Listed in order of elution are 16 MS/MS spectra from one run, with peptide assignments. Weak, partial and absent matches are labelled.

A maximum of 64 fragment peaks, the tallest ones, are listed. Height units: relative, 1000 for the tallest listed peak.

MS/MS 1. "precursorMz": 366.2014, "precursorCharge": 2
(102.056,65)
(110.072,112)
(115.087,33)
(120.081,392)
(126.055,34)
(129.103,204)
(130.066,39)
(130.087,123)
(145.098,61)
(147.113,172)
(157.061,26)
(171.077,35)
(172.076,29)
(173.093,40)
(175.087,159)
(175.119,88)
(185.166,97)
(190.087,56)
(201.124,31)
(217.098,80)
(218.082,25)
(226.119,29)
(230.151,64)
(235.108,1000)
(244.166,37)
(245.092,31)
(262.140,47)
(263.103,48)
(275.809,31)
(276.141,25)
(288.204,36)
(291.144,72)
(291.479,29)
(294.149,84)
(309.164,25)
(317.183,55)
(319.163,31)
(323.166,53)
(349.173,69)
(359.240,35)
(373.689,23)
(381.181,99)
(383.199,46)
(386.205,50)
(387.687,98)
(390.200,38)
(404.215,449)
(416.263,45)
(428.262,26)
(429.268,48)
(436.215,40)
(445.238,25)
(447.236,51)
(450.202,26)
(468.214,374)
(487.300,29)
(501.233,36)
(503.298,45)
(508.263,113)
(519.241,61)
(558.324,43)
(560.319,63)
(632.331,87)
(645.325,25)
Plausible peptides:
#1 VLEAGDK: 0.90
Formula: C31H54N8O12 | Calculated mass: 730.3861 Da
Matched peaks: 102.056 = imm(E) | 129.103 = y1-H2O | 130.087 = y1-NH3 | 147.113 = y1 | 185.166 = a2 | 262.140 = y2 | 319.163 = y3 | 390.200 = y4 | 501.233 = y5-H2O | 519.241 = y5 | 632.331 = y6

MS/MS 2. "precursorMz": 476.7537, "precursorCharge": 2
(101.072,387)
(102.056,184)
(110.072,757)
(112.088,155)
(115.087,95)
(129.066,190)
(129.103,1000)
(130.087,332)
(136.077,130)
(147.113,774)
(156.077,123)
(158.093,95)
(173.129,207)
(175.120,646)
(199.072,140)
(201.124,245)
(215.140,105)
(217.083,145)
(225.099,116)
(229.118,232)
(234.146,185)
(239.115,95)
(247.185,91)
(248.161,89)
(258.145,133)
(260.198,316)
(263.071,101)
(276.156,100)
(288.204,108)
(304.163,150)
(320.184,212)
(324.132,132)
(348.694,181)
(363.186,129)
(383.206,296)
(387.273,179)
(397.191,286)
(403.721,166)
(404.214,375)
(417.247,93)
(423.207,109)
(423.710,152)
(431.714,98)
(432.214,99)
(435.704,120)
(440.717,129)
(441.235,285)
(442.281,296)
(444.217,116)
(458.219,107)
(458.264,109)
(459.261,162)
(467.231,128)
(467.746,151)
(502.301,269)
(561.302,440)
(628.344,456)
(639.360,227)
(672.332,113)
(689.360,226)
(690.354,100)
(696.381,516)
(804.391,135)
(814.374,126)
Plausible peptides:
#1 AGQGHDVLR: 0.99
Formula: C39H65N15O13 | Calculated mass: 951.4886 Da
Matched peaks: 101.072 = a2 | 110.072 = imm(H) | 112.088 = imm(R-NH3) | 129.066 = b2 | 158.093 = y1-NH3 | 175.120 = y1 | 239.115 = b3-H2O | 288.204 = y2 | 320.184 = y5 2+ | 348.694 = y6 2+ | 387.273 = y3 | 403.721 = y7-H2O 2+ | 404.214 = y7-NH3 2+ | 441.235 = y8 2+ | 467.746 = precursor-H2O 2+ | 502.301 = y4 | 639.360 = y5 | 696.381 = y6

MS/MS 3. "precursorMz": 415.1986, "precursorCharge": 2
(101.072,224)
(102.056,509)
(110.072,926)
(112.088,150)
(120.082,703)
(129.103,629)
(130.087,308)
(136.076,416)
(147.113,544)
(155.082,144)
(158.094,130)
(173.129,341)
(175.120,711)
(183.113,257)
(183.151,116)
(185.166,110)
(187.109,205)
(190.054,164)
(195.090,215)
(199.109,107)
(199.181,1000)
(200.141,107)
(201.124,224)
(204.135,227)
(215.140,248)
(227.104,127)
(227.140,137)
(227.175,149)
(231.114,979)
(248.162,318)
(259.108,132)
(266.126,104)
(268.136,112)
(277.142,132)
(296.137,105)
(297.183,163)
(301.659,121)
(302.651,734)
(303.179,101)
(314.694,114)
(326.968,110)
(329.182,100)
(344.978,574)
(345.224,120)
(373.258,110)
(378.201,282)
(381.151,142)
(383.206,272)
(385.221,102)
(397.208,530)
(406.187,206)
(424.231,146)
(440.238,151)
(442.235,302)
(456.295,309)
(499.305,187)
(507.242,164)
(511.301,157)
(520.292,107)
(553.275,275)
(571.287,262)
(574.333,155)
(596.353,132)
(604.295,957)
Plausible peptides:
#1 [Gln->pyro-Glu]-QFEGHTK: 0.99
Formula: C37H52N10O12 | Calculated mass: 828.3766 Da
Matched peaks: 101.072 = imm(Q) | 102.056 = imm(E) | 110.072 = imm(H) | 120.082 = imm(F) | 129.103 = y1-H2O | 130.087 = y1-NH3 | 147.113 = y1 | 231.114 = a2 | 248.162 = y2 | 259.108 = b2 | 277.142 = y5-H2O 2+ | 296.137 = GHT internal | 385.221 = y3 | 406.187 = precursor-H2O 2+ | 424.231 = y4-H2O | 553.275 = y5-H2O | 571.287 = y5

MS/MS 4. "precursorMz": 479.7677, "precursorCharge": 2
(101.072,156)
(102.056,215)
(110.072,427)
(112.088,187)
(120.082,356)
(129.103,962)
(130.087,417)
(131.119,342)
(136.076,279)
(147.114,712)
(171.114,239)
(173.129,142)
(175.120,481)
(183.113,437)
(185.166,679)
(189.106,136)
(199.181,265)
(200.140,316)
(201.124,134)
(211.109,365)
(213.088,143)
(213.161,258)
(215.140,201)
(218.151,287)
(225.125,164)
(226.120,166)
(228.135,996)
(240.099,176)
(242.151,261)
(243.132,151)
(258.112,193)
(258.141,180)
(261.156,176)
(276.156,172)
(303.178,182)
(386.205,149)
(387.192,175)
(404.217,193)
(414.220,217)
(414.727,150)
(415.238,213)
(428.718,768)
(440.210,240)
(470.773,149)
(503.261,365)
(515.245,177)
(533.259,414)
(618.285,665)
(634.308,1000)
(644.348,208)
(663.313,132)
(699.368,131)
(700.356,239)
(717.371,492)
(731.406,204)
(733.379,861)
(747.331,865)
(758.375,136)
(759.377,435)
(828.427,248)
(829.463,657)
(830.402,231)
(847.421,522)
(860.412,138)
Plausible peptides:
#1 IQQEIEAK: 0.90
Formula: C41H71N11O15 | Calculated mass: 957.5131 Da
Matched peaks: 101.072 = imm(Q) | 102.056 = imm(E) | 129.103 = y1-H2O | 130.087 = y1-NH3 | 147.114 = y1 | 200.140 = y2-H2O | 201.124 = y2-NH3 | 218.151 = y2 | 225.125 = b2-NH3 | 242.151 = b2 | 414.220 = y7-H2O 2+ | 699.368 = y6-H2O | 700.356 = y6-NH3 | 717.371 = y6
Probably mixed in: LNVTEQEK (2+, m/z 480.76): 228.135 = b2 | 276.156 = y2 | 404.217 = y3 | 533.259 = y4 | 634.308 = y5 | 847.421 = y7

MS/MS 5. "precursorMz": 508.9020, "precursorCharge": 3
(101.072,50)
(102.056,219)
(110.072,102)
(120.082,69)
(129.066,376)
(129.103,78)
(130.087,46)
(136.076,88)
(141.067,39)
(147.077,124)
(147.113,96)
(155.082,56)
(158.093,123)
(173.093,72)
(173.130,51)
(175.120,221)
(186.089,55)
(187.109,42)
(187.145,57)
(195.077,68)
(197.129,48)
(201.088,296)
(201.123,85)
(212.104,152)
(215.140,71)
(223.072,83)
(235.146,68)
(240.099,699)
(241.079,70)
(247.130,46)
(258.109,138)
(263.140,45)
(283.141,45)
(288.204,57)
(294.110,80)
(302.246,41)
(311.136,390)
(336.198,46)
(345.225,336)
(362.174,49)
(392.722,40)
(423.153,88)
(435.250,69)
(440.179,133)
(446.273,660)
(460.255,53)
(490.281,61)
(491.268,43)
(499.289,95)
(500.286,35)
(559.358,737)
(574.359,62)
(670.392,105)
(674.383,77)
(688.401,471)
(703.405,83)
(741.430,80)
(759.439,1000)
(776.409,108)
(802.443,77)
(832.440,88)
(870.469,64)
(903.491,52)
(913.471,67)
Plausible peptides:
#1 M[Oxidation]TFSEHPYNNLR: 0.90
Formula: C66H97N19O21S | Calculated mass: 1523.6827 Da
Matched peaks: 102.056 = imm(E) | 110.072 = imm(H) | 120.082 = imm(F) | 136.076 = imm(Y) | 158.093 = y1-NH3 | 175.120 = y1 | 288.204 = y2 | 776.409 = y6 | 913.471 = y7

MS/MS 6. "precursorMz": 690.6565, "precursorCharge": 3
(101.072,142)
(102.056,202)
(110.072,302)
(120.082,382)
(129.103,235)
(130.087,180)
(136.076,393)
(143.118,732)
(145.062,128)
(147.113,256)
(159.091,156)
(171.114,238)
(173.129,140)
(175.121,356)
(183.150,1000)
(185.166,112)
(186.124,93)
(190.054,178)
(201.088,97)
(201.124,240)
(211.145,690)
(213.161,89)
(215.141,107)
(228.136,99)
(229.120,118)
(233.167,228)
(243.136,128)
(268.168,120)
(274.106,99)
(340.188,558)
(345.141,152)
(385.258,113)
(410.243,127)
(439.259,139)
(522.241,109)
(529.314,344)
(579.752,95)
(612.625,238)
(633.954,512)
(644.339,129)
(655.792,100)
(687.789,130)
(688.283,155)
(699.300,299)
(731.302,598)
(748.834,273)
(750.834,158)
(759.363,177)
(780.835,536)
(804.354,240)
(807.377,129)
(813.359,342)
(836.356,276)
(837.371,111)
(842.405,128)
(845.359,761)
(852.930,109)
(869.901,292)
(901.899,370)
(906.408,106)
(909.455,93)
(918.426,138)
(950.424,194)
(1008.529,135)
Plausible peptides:
#1 GLPLEVSSEDHM[Oxidation]DDGSPIR: 0.99
Formula: C85H136N24O34S | Calculated mass: 2068.9371 Da
Matched peaks: 102.056 = imm(E) | 110.072 = imm(H) | 143.118 = a2 | 171.114 = b2 | 175.121 = y1 | 228.136 = y4-NH3 2+ | 268.168 = b3 | 340.188 = PLE internal | 385.258 = y3 | 439.259 = PLEV internal | 522.241 = y9 2+ | 529.314 = y5 | 579.752 = y10 2+ | 633.954 = y17 3+ | 644.339 = y6 | 655.792 = y12-CH4SO 2+ | 687.789 = y12 2+ | 699.300 = y13-CH4SO 2+ | 731.302 = y13 2+ | 748.834 = y14-CH4SO 2+ | 759.363 = y7 | 780.835 = y14 2+ | 813.359 = y15-CH4SO 2+ | 836.356 = y15-H2O 2+ | 842.405 = y8-CH4SO | 845.359 = y15 2+ | 869.901 = y16-CH4SO 2+ | 901.899 = y16 2+ | 906.408 = y8 | 918.426 = y17-CH4SO 2+ | 950.424 = y17 2+

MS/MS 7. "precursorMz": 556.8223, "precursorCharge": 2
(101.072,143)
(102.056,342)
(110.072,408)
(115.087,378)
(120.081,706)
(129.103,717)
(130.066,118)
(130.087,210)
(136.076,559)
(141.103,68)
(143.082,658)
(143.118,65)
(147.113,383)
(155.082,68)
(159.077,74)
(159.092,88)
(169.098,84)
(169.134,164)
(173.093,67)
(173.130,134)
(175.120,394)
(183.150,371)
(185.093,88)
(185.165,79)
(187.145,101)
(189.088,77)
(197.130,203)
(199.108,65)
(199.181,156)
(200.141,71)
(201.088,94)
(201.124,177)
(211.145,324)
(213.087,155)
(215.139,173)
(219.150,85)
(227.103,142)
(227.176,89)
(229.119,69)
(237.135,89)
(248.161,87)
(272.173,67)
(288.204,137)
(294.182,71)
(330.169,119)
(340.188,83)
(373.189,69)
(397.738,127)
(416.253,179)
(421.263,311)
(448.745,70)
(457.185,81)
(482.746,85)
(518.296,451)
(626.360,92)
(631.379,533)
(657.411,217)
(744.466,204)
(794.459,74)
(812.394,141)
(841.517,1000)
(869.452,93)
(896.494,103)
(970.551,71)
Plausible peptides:
#1 AAEPLLTLER: 0.99
Formula: C49H85N13O16 | Calculated mass: 1111.6237 Da
Matched peaks: 102.056 = imm(E) | 115.087 = a2 | 143.082 = b2 | 175.120 = y1 | 340.188 = EPL internal | 421.263 = y7 2+ | 518.296 = y4 | 631.379 = y5 | 744.466 = y6 | 841.517 = y7

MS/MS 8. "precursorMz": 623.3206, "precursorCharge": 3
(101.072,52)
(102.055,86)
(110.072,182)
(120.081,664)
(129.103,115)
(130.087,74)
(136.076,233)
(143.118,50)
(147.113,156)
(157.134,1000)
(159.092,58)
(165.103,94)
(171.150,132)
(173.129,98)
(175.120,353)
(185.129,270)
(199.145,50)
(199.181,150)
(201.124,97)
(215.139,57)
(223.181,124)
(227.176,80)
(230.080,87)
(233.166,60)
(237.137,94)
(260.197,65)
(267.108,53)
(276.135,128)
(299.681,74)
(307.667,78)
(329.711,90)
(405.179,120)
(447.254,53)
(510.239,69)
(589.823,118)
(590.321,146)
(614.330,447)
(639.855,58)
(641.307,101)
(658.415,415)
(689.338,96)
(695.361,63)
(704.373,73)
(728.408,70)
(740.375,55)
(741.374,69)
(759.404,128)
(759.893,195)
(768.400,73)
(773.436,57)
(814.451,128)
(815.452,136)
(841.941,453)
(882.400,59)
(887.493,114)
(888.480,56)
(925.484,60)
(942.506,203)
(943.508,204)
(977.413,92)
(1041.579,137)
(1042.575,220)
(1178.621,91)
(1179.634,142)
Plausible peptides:
#1 ILYM[Oxidation]TDEVNDPSLTIK: 0.90
Formula: C82H134N18O29S | Calculated mass: 1866.9285 Da
Matched peaks: 102.055 = imm(E) | 129.103 = y1-H2O | 130.087 = y1-NH3 | 136.076 = imm(Y) | 147.113 = y1 | 199.181 = a2 | 227.176 = b2 | 260.197 = y2 | 329.711 = y6 2+ | 658.415 = y6 | 773.436 = y7 | 882.400 = b7 | 887.493 = y8

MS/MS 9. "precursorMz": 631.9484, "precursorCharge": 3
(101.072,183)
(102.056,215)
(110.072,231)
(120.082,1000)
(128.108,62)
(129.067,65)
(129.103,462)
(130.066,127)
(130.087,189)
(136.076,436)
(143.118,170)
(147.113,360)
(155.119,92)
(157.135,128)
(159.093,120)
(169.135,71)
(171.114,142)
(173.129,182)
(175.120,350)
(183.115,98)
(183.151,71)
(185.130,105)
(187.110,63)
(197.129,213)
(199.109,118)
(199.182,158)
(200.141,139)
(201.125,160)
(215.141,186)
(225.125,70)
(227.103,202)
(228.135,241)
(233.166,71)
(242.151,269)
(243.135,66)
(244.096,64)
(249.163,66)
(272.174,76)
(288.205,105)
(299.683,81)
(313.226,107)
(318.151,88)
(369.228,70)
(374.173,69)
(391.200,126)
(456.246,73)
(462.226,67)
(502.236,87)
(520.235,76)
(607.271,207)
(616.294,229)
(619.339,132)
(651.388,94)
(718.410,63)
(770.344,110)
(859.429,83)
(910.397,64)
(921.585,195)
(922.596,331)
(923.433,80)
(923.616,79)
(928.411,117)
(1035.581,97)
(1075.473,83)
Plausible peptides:
#1 GLM[Oxidation]PEFQFGTYSESER: 0.99
Formula: C83H120N20O29S | Calculated mass: 1892.8251 Da
Matched peaks: 101.072 = imm(Q) | 102.056 = imm(E) | 120.082 = imm(F) | 136.076 = imm(Y) | 143.118 = a2 | 171.114 = b2 | 175.120 = y1 | 318.151 = b3 | 374.173 = y3-NH3 | 391.200 = y3 | 502.236 = y4-H2O | 520.235 = y4 | 607.271 = y5 | 770.344 = y6 | 910.397 = y8-H2O | 928.411 = y8 | 1075.473 = y9

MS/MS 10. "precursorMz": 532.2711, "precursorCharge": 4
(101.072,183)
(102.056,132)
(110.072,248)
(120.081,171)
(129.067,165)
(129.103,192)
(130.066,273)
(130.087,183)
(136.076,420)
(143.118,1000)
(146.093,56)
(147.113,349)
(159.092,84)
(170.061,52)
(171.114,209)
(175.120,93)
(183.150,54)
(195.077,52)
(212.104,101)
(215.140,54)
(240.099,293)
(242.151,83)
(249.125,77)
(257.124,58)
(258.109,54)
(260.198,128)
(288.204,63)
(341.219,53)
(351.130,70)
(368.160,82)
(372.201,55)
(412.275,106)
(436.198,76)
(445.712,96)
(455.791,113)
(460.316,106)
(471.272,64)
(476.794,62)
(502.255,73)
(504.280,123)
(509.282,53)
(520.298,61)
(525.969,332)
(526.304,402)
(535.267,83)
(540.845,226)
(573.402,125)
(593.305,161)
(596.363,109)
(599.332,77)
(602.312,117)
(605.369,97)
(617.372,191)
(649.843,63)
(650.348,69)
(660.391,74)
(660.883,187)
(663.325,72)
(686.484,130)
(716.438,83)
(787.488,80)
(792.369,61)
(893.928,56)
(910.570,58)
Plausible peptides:
#1 GIGIENIHYLNDGLWHM[Oxidation]K: 0.60
Matched peaks: 102.056 = imm(E) | 110.072 = imm(H) | 129.103 = y1-H2O | 130.087 = y1-NH3 | 136.076 = imm(Y) | 143.118 = a2 | 147.113 = y1 | 159.092 = imm(W) | 171.114 = b2 | 341.219 = b4
Probably mixed in: IQVWLYEQVNM[Oxidation]R (3+, m/z 532.28): 175.120 = y1 | 242.151 = b2 | 436.198 = y3 | 535.267 = y4 | 663.325 = y5 | 792.369 = y6

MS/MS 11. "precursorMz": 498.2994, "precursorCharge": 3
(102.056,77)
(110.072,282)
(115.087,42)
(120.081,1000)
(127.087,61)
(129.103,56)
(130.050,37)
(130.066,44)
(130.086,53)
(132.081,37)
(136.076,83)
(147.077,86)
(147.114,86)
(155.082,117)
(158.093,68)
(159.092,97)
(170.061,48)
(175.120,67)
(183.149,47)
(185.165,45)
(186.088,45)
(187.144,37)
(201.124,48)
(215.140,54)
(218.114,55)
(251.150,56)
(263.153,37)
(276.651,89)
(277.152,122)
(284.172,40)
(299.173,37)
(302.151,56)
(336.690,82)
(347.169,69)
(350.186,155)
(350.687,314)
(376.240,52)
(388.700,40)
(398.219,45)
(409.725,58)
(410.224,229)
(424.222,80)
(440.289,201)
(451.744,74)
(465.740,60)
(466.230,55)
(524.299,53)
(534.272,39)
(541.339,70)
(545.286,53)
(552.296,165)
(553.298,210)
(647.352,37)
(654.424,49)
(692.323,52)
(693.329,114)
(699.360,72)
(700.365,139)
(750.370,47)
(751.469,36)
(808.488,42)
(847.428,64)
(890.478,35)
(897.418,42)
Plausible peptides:
#1 NALTTLAGPLTPPVK: 0.90
Formula: C68H117N17O20 | Calculated mass: 1491.8661 Da
Matched peaks: 129.103 = y1-H2O | 130.086 = y1-NH3 | 147.114 = y1 | 158.093 = a2 | 186.088 = b2 | 299.173 = b3 | 376.240 = y7 2+ | 440.289 = y4 | 524.299 = y5-NH3 | 541.339 = y5 | 654.424 = y6 | 751.469 = y7 | 808.488 = y8

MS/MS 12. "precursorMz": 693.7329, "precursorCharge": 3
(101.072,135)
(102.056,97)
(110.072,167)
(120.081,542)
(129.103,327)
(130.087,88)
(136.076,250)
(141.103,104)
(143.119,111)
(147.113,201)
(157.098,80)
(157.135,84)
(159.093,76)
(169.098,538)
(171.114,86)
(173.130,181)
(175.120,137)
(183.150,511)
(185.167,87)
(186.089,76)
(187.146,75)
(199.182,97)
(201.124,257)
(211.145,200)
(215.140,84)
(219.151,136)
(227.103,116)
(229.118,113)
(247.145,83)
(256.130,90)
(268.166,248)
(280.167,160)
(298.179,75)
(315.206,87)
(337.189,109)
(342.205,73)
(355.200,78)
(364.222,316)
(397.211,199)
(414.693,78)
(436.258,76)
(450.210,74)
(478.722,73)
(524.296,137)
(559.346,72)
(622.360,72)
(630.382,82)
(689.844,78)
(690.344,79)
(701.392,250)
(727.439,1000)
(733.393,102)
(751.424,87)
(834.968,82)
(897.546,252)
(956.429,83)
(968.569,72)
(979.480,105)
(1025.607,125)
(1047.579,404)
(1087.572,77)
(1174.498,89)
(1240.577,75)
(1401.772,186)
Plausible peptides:
#1 LSPIPAVPASVPLQAWHPAK: 0.90
Formula: C99H155N25O24 | Calculated mass: 2078.1677 Da
Matched peaks: 101.072 = imm(Q) | 110.072 = imm(H) | 129.103 = y1-H2O | 130.087 = y1-NH3 | 147.113 = y1 | 159.093 = imm(W) | 173.130 = a2 | 201.124 = b2 | 256.130 = PAS internal | 268.166 = PAV internal | 280.167 = b3-H2O | 298.179 = b3 | 315.206 = y3 | 355.200 = y6 2+ | 436.258 = PAVPA internal | 524.296 = y9 2+ | 701.392 = y13 2+ | 834.968 = y16 2+ | 1047.579 = y9 | 1401.772 = y13

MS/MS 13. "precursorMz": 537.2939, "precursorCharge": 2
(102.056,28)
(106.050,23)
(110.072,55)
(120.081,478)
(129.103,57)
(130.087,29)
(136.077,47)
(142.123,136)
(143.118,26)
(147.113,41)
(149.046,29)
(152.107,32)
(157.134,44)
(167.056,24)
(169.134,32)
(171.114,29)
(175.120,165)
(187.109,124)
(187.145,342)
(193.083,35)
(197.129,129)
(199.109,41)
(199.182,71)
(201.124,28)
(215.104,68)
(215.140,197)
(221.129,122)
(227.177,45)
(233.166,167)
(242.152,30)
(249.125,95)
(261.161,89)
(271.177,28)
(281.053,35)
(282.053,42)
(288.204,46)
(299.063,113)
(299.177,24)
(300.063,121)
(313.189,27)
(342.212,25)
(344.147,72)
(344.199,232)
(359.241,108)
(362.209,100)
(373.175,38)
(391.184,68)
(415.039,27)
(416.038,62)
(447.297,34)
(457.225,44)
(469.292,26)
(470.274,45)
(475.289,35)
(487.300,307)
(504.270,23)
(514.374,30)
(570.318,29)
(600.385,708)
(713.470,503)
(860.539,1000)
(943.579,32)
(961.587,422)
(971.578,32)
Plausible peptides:
#1 DVELLLPTSS: 0.90
Formula: C47H80N10O18 | Calculated mass: 1072.5652 Da
Matched peaks: 102.056 = imm(E) | 106.050 = y1 | 187.109 = a2 | 193.083 = y2 | 215.104 = b2 | 344.147 = b3 | 373.175 = y4-H2O | 391.184 = y4 | 504.270 = y5 | 570.318 = b5
Probably mixed in: ITFLLQAIR (2+, m/z 537.84): 175.120 = y1 | 215.140 = b2 | 288.204 = y2 | 359.241 = y3 | 362.209 = b3 | 487.300 = y4 | 600.385 = y5 | 713.470 = y6 | 860.539 = y7 | 961.587 = y8

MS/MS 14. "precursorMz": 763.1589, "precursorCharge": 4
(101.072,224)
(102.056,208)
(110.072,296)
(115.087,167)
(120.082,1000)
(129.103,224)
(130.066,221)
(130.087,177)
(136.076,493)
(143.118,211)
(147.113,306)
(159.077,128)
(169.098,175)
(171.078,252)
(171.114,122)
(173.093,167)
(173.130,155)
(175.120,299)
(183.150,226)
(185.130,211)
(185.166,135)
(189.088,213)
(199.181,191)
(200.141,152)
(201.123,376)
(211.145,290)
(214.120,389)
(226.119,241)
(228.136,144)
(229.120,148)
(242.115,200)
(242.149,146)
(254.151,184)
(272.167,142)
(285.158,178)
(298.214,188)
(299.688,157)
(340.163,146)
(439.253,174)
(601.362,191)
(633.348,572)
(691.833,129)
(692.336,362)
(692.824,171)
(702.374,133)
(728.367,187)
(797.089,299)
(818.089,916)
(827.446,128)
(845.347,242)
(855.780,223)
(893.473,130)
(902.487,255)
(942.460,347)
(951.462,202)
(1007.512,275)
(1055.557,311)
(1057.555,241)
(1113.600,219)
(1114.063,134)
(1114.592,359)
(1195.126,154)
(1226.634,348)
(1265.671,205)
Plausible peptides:
#1 VNASLLPQNVLDLHGLHVDEALEHLM[Oxidation]R: 0.90
Formula: C133H217N39O41S | Calculated mass: 3048.5815 Da
Matched peaks: 101.072 = imm(Q) | 102.056 = imm(E) | 110.072 = imm(H) | 175.120 = y1 | 214.120 = b2 | 285.158 = b3 | 340.163 = PQN internal | 818.089 = y21 3+ | 855.780 = y22 3+ | 893.473 = y15 2+ | 902.487 = b17-H2O 2+ | 942.460 = y16-NH3 2+ | 1007.512 = y17 2+ | 1114.063 = y19 2+ | 1226.634 = y21 2+

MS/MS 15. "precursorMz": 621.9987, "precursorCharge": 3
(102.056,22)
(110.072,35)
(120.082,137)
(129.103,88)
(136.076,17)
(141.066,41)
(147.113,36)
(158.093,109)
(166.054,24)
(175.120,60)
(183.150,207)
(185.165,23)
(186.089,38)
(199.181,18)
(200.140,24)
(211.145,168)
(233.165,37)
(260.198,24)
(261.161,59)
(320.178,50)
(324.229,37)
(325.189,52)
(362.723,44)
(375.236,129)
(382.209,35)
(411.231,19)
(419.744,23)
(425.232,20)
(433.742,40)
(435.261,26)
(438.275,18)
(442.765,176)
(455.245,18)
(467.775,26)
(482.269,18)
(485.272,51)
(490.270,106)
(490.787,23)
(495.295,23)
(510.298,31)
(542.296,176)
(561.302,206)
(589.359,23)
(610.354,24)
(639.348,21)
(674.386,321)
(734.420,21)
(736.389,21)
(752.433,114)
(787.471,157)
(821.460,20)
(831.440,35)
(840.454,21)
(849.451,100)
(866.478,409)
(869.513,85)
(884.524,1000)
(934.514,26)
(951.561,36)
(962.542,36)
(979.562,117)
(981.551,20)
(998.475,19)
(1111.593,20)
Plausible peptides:
#1 NAFGLHLIDFM[Oxidation]SEILK: 0.90
Formula: C86H134N20O24S | Calculated mass: 1862.9601 Da
Matched peaks: 102.056 = imm(E) | 110.072 = imm(H) | 120.082 = imm(F) | 129.103 = y1-H2O | 147.113 = y1 | 158.093 = a2 | 186.089 = b2 | 260.198 = y2 | 425.232 = b8-NH3 2+ | 433.742 = b8 2+ | 589.359 = y5 | 736.389 = y6 | 831.440 = y14-NH3 2+ | 849.451 = b8-NH3 | 866.478 = b8 | 998.475 = y8 | 1111.593 = y9
Probably mixed in: KEGGLGPLNIPLLADVTR (3+, m/z 621.70): 175.120 = y1 | 375.236 = y3 | 485.272 = b5 | 542.296 = b6 | 561.302 = y5 | 639.348 = b7 | 674.386 = y6 | 752.433 = b8 | 787.471 = y7 | 884.524 = y8 | 979.562 = b10

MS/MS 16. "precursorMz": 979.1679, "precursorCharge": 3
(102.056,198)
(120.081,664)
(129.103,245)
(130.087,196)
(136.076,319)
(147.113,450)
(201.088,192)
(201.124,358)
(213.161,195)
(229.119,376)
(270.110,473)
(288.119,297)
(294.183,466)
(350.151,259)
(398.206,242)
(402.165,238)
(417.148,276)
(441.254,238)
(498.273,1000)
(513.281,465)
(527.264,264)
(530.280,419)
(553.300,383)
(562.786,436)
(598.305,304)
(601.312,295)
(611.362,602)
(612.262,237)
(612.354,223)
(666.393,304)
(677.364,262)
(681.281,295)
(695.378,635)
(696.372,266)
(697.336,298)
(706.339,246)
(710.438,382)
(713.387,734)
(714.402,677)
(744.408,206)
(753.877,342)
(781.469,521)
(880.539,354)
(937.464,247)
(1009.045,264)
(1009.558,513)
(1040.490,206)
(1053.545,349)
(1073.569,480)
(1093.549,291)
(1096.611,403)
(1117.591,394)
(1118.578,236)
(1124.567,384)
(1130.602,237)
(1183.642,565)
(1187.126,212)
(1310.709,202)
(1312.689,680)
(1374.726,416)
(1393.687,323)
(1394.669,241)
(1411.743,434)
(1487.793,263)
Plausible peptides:
#1 ADTM[Oxidation]QNIESTIVELGSIFQQLAHM[Oxidation]VK: 0.90
Formula: C126H207N33O43S2 | Calculated mass: 2934.4467 Da
Matched peaks: 102.056 = imm(E) | 120.081 = imm(F) | 129.103 = y1-H2O | 130.087 = y1-NH3 | 147.113 = y1 | 270.110 = b3-H2O | 288.119 = b3 | 417.148 = b4-H2O | 530.280 = y4 | 601.312 = y5 | 714.402 = y6 | 744.408 = y13 2+ | 1009.045 = y18 2+ | 1073.569 = y19 2+ | 1117.591 = y9 | 1187.126 = y21 2+ | 1374.726 = y12 | 1487.793 = y13
Probably mixed in: TGPAATTLPDGAAAESLVESSEVAVIGFFK (3+, m/z 979.17): 294.183 = y2 | 398.206 = b5 | 441.254 = y3 | 498.273 = y4 | 713.387 = b8 | 781.469 = y7 | 1096.611 = y10 | 1124.567 = b13 | 1183.642 = y11 | 1312.689 = y12 | 1411.743 = y13

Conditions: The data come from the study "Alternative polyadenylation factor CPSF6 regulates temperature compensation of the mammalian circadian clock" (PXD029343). Sample origin: Homo sapiens. The sample: strain: U-2 OS; material: cells. The protease used was trypsin. Acquisition details: instrument Q Exactive HF, fragmentation HCD.